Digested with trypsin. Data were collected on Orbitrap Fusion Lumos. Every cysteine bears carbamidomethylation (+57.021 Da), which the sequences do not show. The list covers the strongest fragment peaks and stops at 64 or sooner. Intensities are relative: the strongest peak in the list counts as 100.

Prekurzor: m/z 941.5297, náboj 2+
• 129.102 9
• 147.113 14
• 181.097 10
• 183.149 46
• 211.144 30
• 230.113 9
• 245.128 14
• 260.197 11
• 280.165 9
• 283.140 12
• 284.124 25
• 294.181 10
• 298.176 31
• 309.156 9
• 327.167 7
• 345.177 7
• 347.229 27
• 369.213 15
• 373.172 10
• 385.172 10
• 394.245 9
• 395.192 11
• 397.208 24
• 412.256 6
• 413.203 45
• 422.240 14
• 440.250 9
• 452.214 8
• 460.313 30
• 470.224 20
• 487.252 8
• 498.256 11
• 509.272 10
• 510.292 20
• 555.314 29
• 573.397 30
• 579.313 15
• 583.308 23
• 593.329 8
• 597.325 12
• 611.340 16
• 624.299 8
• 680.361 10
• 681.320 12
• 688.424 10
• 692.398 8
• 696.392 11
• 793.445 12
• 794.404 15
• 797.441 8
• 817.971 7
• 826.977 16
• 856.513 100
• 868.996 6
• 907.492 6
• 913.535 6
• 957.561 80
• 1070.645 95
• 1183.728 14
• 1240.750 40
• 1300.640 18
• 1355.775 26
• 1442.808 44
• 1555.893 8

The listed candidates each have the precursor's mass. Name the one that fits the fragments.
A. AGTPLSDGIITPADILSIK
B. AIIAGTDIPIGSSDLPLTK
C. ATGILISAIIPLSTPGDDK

A

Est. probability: 99%
Peak annotations: 856.513 y8, 1070.645 y10, 957.561 y9, 183.149 int(PL-CO), 413.203 int(PLSD), 1442.808 y14, 1240.750 y12, 298.176 int(PLS), 460.313 y4, 211.144 int(PL), 573.397 y5, 347.229 y3, 1355.775 y13, 284.124 int(PAD), 397.208 int(PADI), 583.308 int(PLSDGI), 470.224 int(PLSDG), 510.292 int(PADIL), 826.977 y16^2, 794.404 b9-H2O, 369.213 int(GTPL), 422.240 b5-H2O, 1183.728 y11, 147.113 y1, 681.320 b8-H2O, 597.325 int(PADILS), 260.197 y2, 509.272 b6-H2O, 385.172 int(TPAD), 373.172 int(LSDG), 688.424 y6, 309.156 b4-H2O, 129.102 y1-H2O, 440.250 b5, 280.165 int(PLS-H2O), 230.113 b3, 624.299 b7-H2O, 1555.893 y15, 327.167 b4, 817.971 y16-H2O^2, 412.256 a5, 907.492 b10-H2O